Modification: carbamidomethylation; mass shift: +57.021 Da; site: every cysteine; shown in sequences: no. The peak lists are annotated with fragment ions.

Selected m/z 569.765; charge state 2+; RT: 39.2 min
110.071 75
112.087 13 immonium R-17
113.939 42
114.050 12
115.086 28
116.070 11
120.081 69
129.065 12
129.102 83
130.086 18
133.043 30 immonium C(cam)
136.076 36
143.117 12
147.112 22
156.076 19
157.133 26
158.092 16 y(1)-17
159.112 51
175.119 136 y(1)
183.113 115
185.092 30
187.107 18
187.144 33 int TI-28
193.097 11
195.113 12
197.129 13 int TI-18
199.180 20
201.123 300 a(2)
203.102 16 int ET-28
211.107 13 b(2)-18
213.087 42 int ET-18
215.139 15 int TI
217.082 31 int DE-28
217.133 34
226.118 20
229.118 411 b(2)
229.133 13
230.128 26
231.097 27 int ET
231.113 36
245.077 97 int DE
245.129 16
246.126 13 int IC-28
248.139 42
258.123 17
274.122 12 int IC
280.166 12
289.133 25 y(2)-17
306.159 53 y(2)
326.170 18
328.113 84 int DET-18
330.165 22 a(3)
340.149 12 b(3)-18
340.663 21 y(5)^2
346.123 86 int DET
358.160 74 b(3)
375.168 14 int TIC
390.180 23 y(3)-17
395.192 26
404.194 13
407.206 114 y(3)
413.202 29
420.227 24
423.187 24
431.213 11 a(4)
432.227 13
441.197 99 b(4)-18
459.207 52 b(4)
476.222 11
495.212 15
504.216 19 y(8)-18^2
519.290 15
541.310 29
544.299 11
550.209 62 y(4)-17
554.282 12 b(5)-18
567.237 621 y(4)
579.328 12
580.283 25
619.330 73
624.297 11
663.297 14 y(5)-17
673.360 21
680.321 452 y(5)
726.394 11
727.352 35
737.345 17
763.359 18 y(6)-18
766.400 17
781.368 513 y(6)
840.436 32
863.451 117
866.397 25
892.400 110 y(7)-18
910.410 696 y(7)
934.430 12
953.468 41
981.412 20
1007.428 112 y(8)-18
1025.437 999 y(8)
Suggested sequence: IDETICTMR (high)
Formula: C45H79N13O17S2 | Specificity: one end was not made by the enzyme

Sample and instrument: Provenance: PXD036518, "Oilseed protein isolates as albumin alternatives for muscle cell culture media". Sample conditions: organism: Glycine max; material: soybean protein isolate; extract: alkaline extraction, acid precipitation, soluble at pH 7.2, ultrafiltration 3 kDa. The proteins were cleaved with trypsin. Measured on Orbitrap Exploris 480 (HCD).